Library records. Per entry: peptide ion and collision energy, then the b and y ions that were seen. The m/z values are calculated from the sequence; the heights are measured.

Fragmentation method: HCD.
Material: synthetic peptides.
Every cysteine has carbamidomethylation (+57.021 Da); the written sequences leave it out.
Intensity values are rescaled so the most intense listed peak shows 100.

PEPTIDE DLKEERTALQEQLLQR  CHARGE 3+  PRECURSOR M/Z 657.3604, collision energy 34
175.119 65 y1
229.118 33 b2
303.178 19 y2
357.213 4 b3
416.262 31 y3
436.727 2 b7++
472.246 11 b8++
486.256 6 b4
528.788 9 b9++
529.346 28 y4
592.817 9 b10++
600.341 9 y10++
615.298 4 b5
678.391 15 y11++
721.368 11 b12++
742.913 43 y12++
777.910 4 b13++
786.447 41 y6
807.434 100 y13++
871.481 67 y14++
898.481 6 b15++
914.505 19 y7
943.484 6 b8
1027.589 4 y8
1056.568 7 b9
1199.674 4 y10

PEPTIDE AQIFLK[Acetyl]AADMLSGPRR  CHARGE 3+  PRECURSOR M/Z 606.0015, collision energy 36
175.119 17 y1
200.103 79 b2
313.187 16 b3
408.729 45 y7++
501.761 7 y9++
537.280 43 y10++
622.332 39 y11++
622.839 20 b11++
678.874 55 y12++
743.392 8 b14++
752.409 100 y13++
808.951 68 y14++
816.451 22 y7
1073.552 6 y10

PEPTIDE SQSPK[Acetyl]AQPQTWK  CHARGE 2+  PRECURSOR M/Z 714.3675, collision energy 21
147.113 4 y1
216.098 25 b2
303.130 18 b3
333.192 4 y2
434.240 4 y3
563.306 100 y9++
570.288 4 b5
606.822 87 y10++
641.325 6 b6
659.351 32 y5
769.384 17 b7
787.410 8 y6
858.447 9 y7
994.495 2 b9
1028.552 2 y8
1095.543 3 b10
1125.605 31 y9
1212.637 23 y10
1281.622 2 b11

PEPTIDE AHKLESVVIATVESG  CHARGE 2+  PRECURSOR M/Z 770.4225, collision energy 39
163.071 41 y2
209.103 94 b2
292.114 12 y3
337.198 28 b3
383.216 24 b7++
432.751 47 b8++
450.282 32 b4
489.293 22 b9++
579.325 32 b5
666.357 24 b6
765.425 81 b7
864.494 100 b8
977.578 16 b9
1048.615 10 b10
1149.663 9 b11

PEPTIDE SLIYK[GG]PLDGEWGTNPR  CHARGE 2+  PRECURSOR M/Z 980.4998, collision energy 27
201.123 7 b2
272.172 2 y2
314.207 14 b3
386.215 1 y3
477.271 5 b4
544.284 3 y5
719.409 20 b5
730.363 3 y6
742.368 13 y12++
823.900 6 y13++
880.442 5 y14++
916.427 11 y8
1031.454 6 y9
1044.572 1 b8
1144.538 3 y10
1241.591 100 y11
1483.729 8 y12
1646.792 4 y13